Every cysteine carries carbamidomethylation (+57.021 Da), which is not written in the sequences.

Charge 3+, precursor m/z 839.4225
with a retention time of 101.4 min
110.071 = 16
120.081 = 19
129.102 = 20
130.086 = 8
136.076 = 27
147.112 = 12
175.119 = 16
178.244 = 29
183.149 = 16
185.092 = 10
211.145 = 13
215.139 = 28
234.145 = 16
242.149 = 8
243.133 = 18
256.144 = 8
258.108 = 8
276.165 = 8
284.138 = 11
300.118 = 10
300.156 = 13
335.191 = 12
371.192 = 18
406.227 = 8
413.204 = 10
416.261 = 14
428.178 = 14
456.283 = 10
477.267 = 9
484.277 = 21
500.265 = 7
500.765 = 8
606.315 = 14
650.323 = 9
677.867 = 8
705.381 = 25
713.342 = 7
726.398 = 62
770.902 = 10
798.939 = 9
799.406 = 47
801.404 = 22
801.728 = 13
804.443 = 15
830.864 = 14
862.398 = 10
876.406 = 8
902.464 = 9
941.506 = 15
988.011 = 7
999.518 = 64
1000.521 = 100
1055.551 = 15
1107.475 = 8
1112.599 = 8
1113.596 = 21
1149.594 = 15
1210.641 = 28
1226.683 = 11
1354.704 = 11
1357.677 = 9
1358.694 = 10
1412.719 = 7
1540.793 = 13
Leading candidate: LPSDQTAYVSVDALNHVVEAATSK picked at isotope +1 - likely, 75%; LPSDQ[Deamidated]TAYVSVDALNHVVEAATSK - unlikely, 10%; something else - unlikely, 15%
Neutral mass: 2515.246 Da (M+1 peak)
Explained peaks (best match): 147.112 (y1) | 234.145 (y2) | 335.191 (y3) | 406.227 (y4) | 477.267 (y5) | 606.315 (y6) | 705.381 (y7) | 804.443 (y8) | 941.506 (y9) | 1055.551 (y10) | 1354.704 (y13) | 1540.793 (y15) | 770.902 (y15²⁺) | 988.011 (y19²⁺) | 801.404 (y23³⁺) | 211.145 (b2) | 413.204 (b4) | 713.342 (b7) | 876.406 (b8) | 129.102 (y1-H2O) | 130.086 (y1-NH3) | 183.149 (a2) | 300.118 (PSD internal) | 300.156 (DAL internal) | 371.192 (VEAA internal) | 428.178 (PSDQ internal) | 110.071 (immonium H) | 136.076 (immonium Y)

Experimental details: The sample material stems from Moorella thermoacetica ATCC 39073. Sample details: strain: ATCC 39073. Digestion of the proteins employed trypsin. Peptides were fragmented with HCD and the spectra were recorded on Orbitrap Fusion Lumos.